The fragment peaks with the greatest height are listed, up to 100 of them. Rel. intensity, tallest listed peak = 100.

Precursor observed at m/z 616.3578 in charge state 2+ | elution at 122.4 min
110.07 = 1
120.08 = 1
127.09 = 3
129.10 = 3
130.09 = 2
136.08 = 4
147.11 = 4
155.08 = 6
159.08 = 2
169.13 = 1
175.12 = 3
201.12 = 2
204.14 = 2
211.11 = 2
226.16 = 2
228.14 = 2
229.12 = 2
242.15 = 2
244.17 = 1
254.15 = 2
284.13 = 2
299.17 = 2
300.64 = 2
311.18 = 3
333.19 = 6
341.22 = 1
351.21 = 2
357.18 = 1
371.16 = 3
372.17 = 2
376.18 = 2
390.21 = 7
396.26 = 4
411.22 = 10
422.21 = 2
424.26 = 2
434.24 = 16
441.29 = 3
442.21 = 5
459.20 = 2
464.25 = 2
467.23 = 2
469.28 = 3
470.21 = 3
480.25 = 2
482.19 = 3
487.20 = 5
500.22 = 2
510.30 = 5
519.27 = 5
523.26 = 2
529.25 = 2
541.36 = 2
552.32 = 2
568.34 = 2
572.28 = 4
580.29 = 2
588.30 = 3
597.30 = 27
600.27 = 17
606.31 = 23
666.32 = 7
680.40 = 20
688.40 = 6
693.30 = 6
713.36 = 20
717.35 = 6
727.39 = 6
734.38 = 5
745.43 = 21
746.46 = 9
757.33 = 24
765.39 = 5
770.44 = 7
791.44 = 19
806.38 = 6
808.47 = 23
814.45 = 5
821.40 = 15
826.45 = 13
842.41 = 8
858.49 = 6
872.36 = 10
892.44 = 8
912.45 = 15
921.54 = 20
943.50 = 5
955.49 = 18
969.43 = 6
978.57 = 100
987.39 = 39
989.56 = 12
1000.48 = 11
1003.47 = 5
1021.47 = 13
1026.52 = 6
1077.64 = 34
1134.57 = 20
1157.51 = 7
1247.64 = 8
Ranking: {"GPVGLQGLVTYK": "99%"}
PTMs: none
Formula: C57H94N14O16
Intensity explained: 33%
Order not shown by the fragments: G1-P2, G7-L8, T10-Y11
Peak assignments:
y(9)	978.57
y(10)	1077.64
y(7)	808.47
y(8)	921.54
y(6)	680.40
y(7)-17	791.44
y(3)	411.22
b(2)	155.08
y(4)	510.30
a(5)	396.26
y(1)	147.11
imm Y	136.08
b(4)	311.18
a(2)	127.09
y(1)-18	129.10
b(5)	424.26
b(6)	552.32
b(3)	254.15
a(3)	226.16
y(1)-17	130.09
int. GLQ	299.17
Further peaks fit a co-eluting peptide: LDAYHLLEASQSETAAK (3+), giving b(2) 229.12, y(6) 606.31, b(6) 713.36, y(8) 821.40, b(7) 826.45, y(9) 892.44, b(8) 955.49, y(11) 1134.57

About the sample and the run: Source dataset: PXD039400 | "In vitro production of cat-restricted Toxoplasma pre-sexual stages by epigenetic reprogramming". Species listed for the study: Homo sapiens and Toxoplasma gondii RH. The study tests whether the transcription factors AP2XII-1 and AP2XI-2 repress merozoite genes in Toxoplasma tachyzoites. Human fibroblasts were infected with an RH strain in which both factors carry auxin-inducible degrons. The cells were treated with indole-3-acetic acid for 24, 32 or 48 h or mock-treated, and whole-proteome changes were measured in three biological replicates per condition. Sample conditions: strain: RH AP2XII-1 mAID / AP2XI-2 mAID; material: infected human foreskin fibroblast cells; genotype: AP2XII-1 and AP2XI-2 conditional double knockdown (auxin-inducible degron); treatment: indole-3-acetic acid (AP2 depletion); time: 48 h; medium: DMEM with 10% fetal bovine serum. enzyme=trypsin. What were the spectra measured on? Q Exactive HF.